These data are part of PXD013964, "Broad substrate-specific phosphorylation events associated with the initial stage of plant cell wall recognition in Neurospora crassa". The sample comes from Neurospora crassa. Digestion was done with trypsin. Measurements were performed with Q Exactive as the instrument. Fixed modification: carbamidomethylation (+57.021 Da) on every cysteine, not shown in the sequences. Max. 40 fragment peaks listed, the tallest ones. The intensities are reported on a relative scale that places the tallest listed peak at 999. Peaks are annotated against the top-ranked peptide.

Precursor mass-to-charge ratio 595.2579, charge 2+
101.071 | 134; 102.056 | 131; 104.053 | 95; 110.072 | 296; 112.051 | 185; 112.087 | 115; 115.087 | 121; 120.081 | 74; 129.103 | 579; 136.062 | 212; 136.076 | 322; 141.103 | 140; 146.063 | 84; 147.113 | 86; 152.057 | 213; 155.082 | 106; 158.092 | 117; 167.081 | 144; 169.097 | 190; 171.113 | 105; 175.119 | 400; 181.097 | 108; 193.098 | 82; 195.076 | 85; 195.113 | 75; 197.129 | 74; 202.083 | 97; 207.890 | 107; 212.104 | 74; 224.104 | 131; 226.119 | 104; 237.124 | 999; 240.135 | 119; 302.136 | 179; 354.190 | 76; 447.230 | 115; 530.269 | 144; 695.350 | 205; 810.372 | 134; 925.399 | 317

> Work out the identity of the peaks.
y1 = 175.12, y4 = 447.23, y6 = 695.35, y7 = 810.37, y8 = 925.40, y1-NH3 = 158.09, a2 = 237.12, Q immonium = 101.07, R-NH3 immonium = 112.09, F immonium = 120.08, Y immonium = 136.08

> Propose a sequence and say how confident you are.
1) TYDDTFSGQR - 0.99

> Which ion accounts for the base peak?
The signal at m/z 237.124 corresponds to a2, namely the first 2 residues (TY), charge 1+, minus CO.

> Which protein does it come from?
Large ribosomal subunit protein eL24 (rpl-24, Q7SDU2), residues 3 to 12.

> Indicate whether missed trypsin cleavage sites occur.
None were missed.